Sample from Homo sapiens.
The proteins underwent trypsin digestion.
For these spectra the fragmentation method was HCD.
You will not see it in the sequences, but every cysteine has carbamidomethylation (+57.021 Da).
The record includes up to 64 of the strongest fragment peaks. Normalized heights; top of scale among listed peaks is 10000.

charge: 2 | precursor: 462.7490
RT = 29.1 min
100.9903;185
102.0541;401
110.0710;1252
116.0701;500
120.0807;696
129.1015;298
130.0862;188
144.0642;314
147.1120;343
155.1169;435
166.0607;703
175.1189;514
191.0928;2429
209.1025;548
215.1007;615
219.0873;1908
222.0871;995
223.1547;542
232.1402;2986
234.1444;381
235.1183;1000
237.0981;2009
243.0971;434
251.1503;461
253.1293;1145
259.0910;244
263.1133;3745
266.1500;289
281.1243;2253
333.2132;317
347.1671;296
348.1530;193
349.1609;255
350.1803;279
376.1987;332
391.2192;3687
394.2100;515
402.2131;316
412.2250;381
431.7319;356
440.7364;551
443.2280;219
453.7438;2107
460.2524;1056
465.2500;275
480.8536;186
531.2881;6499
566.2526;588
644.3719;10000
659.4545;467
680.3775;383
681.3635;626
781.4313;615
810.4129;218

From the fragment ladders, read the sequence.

The precursor sits at m/z 462.7490 with charge 2+, so the neutral mass is 923.483 Da.

y ladder, starting at 19.018 for water plus a proton, read from the C-terminus:
y1 175.1189: +156.1011 = R
y2 232.1402: +57.0213 = G
y3 347.1671: +115.0269 = D
y4 460.2524: +113.0853 = L/I
y5 531.2881: +71.0357 = A
y6 644.3719: +113.0838 = L/I
y7 781.4313: +137.0594 = H
Intact peptide (MH+) less the final y ion: 143.06 = T with the terminal +42.01

b series (read from the N-terminus; start 1.007, a proton):
b1 144.0642: +143.0569 = T with the terminal +42.01
b2 281.1243: +137.0601 = H
b3 394.2100: +113.0857 = L/I
b4 465.2500: +71.0400 = A

The matching peptide is [Acetyl]-THIALDGR; 923.482 Da is its calculated mass. The masses do not tell L from I, so that choice is not read from the ladders.

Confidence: secure
Matched peaks: 644.37 y6; 531.29 y5; 263.11 b2-H2O; 391.22 y7^2; 232.14 y2; 281.12 b2; 453.74 parent-H2O^2; 110.07 imm. H; 253.13 a2; 460.25 y4; 781.43 y7; 223.15 int HI-CO; 394.21 b3; 175.12 y1; 116.07 a1; 251.15 int HI; 376.20 b3-H2O; 144.06 b1; 347.17 y3; 266.15 y5^2; 465.25 b4; 443.23 y4-NH3